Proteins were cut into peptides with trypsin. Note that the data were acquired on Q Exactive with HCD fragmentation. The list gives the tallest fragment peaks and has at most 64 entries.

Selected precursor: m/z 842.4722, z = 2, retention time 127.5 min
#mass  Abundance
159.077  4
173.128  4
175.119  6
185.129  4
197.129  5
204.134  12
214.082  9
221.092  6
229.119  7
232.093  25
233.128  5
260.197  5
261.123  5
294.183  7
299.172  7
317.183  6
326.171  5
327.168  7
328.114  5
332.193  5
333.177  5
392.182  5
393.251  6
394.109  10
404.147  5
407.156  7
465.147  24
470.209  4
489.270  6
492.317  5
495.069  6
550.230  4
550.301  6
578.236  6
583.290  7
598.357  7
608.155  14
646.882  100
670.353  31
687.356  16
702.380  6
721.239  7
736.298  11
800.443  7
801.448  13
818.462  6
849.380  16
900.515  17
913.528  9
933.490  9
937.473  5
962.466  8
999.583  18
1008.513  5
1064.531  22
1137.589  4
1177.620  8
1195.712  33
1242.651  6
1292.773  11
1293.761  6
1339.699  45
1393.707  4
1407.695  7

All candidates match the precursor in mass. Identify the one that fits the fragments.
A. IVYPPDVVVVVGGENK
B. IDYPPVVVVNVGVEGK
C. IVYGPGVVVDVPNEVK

B; IDYPPVVVVNVGVEGK.

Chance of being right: 99%
Fragment ions: y2 = 204.134, b2 = 229.119, int. PPV = 294.183, y3 = 333.177, b3 = 392.182, int. PPVV = 393.251, y5 = 489.270, int. PPVVV = 492.317, y12++ = 598.357, y13++ = 646.882, y7 = 702.380, y8 = 801.448, y9 = 900.515, y10 = 999.583, y12 = 1195.712, y13 = 1292.773
Probably mixed in: YGADTIMDLSTGEAIK (2+, m/z 842.91): b2 = 221.092, y2 = 260.197, b4 = 407.156, y8 = 818.462, y9 = 933.490, y10 = 1064.531, y11 = 1177.620